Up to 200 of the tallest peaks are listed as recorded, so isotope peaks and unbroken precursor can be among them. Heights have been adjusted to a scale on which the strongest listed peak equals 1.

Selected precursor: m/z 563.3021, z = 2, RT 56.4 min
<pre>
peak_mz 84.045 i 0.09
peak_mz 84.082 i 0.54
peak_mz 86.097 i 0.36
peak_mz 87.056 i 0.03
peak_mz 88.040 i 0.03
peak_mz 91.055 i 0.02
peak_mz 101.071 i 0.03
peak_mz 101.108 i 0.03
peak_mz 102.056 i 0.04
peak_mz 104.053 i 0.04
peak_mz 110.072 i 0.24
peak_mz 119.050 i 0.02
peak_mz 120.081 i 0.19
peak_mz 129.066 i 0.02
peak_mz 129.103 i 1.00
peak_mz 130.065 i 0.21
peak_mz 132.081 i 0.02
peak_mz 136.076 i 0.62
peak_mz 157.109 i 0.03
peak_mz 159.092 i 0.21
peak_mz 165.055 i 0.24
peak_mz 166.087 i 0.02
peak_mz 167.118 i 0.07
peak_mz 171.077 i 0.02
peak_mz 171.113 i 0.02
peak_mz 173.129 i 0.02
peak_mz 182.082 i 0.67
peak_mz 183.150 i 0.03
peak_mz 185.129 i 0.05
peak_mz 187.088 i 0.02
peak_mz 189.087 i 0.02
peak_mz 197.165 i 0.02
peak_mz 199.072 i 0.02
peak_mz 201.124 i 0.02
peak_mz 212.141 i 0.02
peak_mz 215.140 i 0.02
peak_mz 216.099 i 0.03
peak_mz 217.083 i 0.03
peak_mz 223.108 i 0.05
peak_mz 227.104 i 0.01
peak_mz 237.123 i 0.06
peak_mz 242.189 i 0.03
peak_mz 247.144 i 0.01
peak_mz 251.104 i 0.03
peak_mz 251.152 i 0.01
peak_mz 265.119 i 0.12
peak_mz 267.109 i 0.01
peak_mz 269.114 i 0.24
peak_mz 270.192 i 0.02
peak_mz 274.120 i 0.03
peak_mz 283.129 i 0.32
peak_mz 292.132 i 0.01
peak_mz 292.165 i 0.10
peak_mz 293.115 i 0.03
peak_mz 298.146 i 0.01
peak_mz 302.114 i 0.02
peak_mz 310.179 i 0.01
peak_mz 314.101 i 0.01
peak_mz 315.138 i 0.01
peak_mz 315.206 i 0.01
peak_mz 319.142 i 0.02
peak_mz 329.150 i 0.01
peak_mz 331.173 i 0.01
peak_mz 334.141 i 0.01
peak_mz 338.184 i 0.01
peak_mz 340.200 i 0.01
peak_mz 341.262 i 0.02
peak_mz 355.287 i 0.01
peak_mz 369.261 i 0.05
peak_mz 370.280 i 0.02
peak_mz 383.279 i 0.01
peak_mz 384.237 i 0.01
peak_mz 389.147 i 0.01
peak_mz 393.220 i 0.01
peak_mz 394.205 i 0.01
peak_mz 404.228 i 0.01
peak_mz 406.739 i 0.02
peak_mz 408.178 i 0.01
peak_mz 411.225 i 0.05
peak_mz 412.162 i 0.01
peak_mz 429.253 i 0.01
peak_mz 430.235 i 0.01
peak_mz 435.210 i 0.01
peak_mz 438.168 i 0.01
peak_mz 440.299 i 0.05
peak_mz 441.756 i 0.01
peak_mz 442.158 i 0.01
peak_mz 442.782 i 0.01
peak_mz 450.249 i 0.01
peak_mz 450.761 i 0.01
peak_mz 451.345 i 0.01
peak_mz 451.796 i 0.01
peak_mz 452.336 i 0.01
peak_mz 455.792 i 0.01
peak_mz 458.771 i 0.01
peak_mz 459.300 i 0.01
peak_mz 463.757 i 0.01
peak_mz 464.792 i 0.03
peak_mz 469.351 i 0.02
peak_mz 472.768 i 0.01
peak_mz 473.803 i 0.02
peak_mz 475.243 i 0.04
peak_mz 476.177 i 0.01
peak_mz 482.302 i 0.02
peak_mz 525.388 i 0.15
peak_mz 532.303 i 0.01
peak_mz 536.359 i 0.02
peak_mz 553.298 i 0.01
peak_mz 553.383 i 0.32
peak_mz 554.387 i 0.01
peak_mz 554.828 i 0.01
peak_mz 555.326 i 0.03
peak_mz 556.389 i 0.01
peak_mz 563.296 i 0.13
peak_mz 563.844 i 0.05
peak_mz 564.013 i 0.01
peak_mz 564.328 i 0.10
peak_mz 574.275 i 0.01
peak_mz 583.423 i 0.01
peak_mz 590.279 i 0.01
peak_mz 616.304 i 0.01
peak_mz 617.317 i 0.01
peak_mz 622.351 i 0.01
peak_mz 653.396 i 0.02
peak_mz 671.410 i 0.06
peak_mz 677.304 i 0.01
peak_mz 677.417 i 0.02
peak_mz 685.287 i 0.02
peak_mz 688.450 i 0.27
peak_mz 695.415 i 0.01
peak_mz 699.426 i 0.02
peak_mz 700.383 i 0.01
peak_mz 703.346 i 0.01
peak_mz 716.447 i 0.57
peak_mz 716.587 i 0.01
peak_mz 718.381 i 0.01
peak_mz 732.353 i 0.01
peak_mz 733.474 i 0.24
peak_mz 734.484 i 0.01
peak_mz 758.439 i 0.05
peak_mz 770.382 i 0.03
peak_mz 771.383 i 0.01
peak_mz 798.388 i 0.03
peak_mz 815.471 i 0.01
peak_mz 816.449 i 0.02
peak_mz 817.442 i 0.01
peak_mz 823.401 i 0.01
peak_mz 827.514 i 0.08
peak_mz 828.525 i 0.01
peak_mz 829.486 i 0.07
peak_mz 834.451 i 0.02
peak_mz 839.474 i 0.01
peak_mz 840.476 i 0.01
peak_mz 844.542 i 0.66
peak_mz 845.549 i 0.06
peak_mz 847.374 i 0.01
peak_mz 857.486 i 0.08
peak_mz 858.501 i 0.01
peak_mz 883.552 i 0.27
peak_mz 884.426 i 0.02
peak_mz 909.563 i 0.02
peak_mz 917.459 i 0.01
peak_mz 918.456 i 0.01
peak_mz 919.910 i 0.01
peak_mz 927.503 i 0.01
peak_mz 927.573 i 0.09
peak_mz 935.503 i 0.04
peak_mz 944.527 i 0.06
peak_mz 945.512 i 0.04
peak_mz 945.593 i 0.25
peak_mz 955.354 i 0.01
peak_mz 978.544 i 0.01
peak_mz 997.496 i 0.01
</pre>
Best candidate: KLKVSDWSY
How sure: near certain, 99%
Mods: none
Monoisotopic mass: 1124.5866 Da
Intensity explained: 29%
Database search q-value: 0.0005
Taxon: Homo sapiens
Precursor neutral mass: 1124.590 Da
What each peak is:
182.082,y1
136.076,Y immonium
84.082,K-NH3 immonium
86.097,L/I immonium
269.114,y2
159.092,W immonium
857.486,b7
671.410,b6
944.527,b8
242.189,b2
88.040,D immonium
251.104,y2-H2O
101.108,a1
884.426,y7
653.396,b6-H2O
469.351,b4
370.280,b3
839.474,b7-H2O
997.496,y8
472.768,b8²⁺
429.253,b7²⁺
389.147,internal SDW
451.345,b4-H2O
927.503,b8-NH3
556.389,b5
476.177,internal SDWS
463.757,b8-H2O²⁺
315.206,internal KVS
840.476,b7-H2O iso1
Likely also present: RLIGIYKTY, 2+, precursor 563.84. Ions: b2 270.192, y2 283.129, b3 383.279, y3 411.225, b4 440.299, b5 553.383, b6 716.447, b7 844.542, b8 945.593

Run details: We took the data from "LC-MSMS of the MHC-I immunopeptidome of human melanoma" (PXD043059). Derived from Homo sapiens. There was no protease digestion in this experiment. Acquired on orbitrap.